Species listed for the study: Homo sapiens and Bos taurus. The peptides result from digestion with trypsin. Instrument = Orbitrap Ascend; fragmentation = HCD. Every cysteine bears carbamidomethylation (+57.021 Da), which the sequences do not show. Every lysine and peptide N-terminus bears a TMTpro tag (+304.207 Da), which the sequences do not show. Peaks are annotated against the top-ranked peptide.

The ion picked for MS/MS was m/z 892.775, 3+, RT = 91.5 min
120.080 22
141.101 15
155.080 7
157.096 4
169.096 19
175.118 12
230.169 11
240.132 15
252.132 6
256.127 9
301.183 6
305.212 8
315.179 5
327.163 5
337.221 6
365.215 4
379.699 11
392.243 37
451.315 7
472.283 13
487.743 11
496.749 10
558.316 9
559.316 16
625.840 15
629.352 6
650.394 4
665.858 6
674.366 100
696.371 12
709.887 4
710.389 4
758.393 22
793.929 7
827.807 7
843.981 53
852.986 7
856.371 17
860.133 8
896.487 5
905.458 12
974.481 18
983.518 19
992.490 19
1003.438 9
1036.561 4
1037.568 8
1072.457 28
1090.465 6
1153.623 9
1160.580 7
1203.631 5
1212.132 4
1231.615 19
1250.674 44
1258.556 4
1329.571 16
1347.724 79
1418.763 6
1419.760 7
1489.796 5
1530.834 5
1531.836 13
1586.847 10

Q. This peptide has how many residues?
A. Residues: 23.

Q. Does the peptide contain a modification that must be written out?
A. Yes, as follows: phosphorylation on S3.

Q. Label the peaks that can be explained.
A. 120.080 imm F | 141.101 PA-CO internal | 155.080 PG internal | 169.096 PA internal | 175.118 y1 | 240.132 PAA internal | 252.132 PPG internal | 256.127 SPA internal | 305.212 tag ion | 327.163 SPAA internal | 365.215 PPGI internal | 392.243 b1 | 472.283 y4 | 558.316 b3-H3PO4 | 559.316 y5 | 625.840 y12++ | 629.352 b4-H3PO4 | 665.858 y13-NH3++ | 674.366 y13++ | 696.371 y6 | 709.887 y14++ | 710.389 y14++ isotope | 758.393 b5-H3PO4 | 793.929 y16++ | 856.371 b5 | 896.487 y8 | 905.458 b6-H3PO4 | 983.518 y9 | 992.490 b7-H3PO4 | 1003.438 b6 | 1072.457 b7-H2O | 1090.465 b7 | 1153.623 y11 | 1160.580 b9-H3PO4 | 1231.615 b10-H3PO4 | 1250.674 y12 | 1258.556 b9 | 1347.724 y13 | 1418.763 y14 | 1419.760 y14 isotope | 1489.796 y15 | 1586.847 y16

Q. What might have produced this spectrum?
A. SPS(+79.97)AEFSPAAPPGISSIHSPSLR [fairly high]